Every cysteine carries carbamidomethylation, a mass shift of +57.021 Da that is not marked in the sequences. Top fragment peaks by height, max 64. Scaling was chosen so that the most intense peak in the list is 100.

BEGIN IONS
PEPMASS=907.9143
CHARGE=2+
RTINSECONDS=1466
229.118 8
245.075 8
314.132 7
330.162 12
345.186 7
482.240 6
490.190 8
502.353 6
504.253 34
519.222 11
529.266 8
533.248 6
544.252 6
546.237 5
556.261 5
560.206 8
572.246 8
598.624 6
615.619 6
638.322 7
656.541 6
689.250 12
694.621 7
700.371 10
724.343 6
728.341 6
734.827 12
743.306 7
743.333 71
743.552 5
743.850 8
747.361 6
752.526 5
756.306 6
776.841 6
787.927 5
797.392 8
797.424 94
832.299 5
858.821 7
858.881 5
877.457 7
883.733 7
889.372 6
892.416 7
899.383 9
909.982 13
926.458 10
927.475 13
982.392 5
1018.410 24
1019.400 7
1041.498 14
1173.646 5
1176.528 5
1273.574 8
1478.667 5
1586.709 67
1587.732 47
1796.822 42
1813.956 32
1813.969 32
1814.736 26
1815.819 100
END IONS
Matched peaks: 229.118 (b2+); 314.132 (TPD internal); 330.162 (b3+); 504.253 (y5+); 700.371 (y7+); 734.827 (y14-NH3++); 743.333 (y14++); 797.424 (y8+); 889.372 (b8+); 926.458 (y9+); 1018.410 (b9+); 1041.498 (y10+); 1273.574 (y12+); 1478.667 (b14-H2O+); 1586.709 (y15+)
Assignment: VETPDTMDEPPVGQSGR (very strong, 99%)
Formula: C74H119N21O30S
Precursor mass error: -0.7 ppm
Matched intensity: 40%
Protein match: Uncharacterized protein (CCNA_03901, A0A0H3ICZ4)
Location: 88-104
Precursor neutral mass: 1813.814 Da
Order taken from the database: V1-E2, P4-D5, T6-M7, P11-V12, G13-R17

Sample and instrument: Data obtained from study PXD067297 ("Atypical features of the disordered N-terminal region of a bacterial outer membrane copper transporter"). The biological source of the sample is Caulobacter vibrioides NA1000. The digesting enzyme was trypsin. Which instrument? timsTOF Pro.